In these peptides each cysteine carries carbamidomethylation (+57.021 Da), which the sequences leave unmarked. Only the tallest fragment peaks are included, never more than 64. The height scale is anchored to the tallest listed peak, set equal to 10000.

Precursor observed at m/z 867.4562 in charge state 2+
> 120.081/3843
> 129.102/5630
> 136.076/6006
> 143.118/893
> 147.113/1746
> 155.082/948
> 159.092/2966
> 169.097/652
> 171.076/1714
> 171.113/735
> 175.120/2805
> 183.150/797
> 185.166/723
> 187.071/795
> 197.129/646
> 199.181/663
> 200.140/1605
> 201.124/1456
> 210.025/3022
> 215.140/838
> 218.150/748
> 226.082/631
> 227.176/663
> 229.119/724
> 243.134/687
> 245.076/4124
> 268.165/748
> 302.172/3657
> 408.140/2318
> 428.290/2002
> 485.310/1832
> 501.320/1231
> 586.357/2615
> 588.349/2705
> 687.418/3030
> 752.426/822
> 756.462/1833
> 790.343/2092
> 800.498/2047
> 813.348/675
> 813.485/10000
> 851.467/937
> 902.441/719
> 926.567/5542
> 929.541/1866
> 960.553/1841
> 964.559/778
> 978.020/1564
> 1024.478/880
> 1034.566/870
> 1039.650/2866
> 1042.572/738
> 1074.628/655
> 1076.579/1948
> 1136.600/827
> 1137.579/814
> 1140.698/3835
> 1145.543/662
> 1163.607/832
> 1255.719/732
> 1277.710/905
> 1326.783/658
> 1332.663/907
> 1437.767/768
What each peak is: 129.102 = y1-18; 136.076 = Imm-Y; 143.118 = internal IG-28; 147.113 = y1; 155.082 = internal GP; 159.092 = Imm-W; 171.113 = internal IG; 197.129 = internal TL-18; 199.181 = internal LI-28; 200.140 = y2-18; 201.124 = y2-17; 215.140 = internal TL; 218.150 = y2; 227.176 = internal LI; 245.076 = b2; 268.165 = internal GPI; 408.140 = b3; 428.290 = y4; 485.310 = y5; 586.357 = y6; 756.462 = y8; 790.343 = b6-18; 813.485 = y9; 926.567 = y10; 1039.650 = y11; 1140.698 = y12; 1326.783 = y13
Sequences that fit:
#1 DEYWTLIGGITGPIAK (confidence 99%)
PTMs: none | Molecular formula: C81H124N18O24 | Error: -3.3 ppm | Share of listed intensity explained: 57% | Taxon: Homo sapiens | Observed mass: 1732.898 Da

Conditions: Biological source: Homo sapiens. Sample details: material: lung tissue; clinical group: lung adenocarcinoma tumor; method: nanoLC-MS/MS, Q Exactive Plus, data-dependent, label-free. Fragment ions were generated by HCD.